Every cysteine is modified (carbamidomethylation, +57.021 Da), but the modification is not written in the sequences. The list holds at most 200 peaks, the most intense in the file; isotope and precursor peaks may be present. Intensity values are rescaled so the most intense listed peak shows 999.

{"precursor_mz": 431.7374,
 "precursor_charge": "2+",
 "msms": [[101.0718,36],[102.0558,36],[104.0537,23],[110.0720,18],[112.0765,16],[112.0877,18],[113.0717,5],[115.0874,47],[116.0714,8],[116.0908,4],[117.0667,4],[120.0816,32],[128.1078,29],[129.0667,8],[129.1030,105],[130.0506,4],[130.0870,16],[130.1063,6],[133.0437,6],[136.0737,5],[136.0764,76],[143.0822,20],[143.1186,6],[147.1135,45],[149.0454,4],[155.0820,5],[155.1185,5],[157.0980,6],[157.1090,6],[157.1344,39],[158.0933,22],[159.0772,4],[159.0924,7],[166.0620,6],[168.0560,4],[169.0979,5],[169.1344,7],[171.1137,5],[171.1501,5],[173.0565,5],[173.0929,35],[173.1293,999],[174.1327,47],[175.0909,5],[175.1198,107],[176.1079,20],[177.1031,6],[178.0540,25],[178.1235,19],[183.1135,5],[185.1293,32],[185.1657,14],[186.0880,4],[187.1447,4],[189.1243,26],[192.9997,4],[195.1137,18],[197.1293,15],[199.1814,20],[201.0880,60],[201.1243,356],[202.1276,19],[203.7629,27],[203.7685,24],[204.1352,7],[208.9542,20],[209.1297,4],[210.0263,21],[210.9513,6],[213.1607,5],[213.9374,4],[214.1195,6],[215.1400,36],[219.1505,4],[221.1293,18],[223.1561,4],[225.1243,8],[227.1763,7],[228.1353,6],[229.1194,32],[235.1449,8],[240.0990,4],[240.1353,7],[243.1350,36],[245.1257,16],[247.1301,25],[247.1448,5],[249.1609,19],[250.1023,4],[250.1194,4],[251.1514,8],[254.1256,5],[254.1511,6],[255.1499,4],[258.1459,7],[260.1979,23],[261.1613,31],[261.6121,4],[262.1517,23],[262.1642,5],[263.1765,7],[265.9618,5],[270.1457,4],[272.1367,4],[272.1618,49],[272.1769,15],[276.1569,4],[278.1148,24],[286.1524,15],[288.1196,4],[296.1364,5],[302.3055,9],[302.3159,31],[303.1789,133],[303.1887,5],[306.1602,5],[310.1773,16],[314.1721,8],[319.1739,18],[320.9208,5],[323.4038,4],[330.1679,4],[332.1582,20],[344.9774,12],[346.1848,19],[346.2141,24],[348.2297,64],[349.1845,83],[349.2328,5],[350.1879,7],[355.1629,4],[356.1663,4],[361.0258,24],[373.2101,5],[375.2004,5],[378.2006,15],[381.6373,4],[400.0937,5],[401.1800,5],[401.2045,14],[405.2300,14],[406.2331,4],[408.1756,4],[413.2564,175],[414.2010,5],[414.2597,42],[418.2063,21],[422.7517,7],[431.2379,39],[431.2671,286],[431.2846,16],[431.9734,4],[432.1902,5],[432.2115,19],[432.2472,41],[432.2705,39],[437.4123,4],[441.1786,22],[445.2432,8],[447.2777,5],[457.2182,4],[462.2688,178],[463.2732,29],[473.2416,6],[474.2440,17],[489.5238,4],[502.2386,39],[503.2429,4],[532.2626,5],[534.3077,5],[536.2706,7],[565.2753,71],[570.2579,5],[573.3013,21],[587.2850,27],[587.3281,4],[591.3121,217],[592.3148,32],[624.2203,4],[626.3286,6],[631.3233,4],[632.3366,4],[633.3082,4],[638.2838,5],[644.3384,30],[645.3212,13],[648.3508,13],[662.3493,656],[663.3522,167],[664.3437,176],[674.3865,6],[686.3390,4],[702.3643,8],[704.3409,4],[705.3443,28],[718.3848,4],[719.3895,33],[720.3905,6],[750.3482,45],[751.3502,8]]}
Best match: SLAELSSR
Confidence in the match: almost certain
Competing matches: none close
Precursor error: +5.4 ppm
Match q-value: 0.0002
Protein match: Apolipoprotein A-IV (APOA4, Q32PJ2)
Position in protein: 288-295
Measured neutral mass: 861.460 Da
Peak assignments: a2 = 173.1293; y6 = 662.3493; b2 = 201.1243; y5 = 591.3121; y4 = 462.2688; y6 13C = 663.3522; y1 = 175.1198; y3 = 349.1845; internal AE = 201.0880; b3 = 272.1618; a2 13C = 174.1327; internal LA-CO = 157.1344; immonium E = 102.0558; internal EL = 243.1350; internal EL-CO = 215.1400; internal AE-CO = 173.0929; internal LA = 185.1293; y5 13C = 592.3148; y6-H2O = 644.3384; y4 13C = 463.2732; y2 = 262.1517; y1-NH3 = 158.0933; y5-H2O = 573.3013; y3-NH3 = 332.1582; b2 13C = 202.1276; immonium R-NH3 = 112.0877; y2-NH3 = 245.1257; b4 = 401.2045; y6-NH3 = 645.3212; internal EL-H2O = 225.1243; internal LAE = 314.1721; y4-NH3 = 445.2432; y3 13C = 350.1879; b3-H2O = 254.1511; y1-H2O = 157.1090; b2-H2O = 183.1135; a4 = 373.2101; internal ELS = 330.1679

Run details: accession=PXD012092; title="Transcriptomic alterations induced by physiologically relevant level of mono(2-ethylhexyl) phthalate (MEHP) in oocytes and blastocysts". In terms of species, the sample is from Bos taurus. Conditions of this sample: material: in vitro matured oocytes (pool of 200). Protein digestion was performed with trypsin. Acquired on Q Exactive.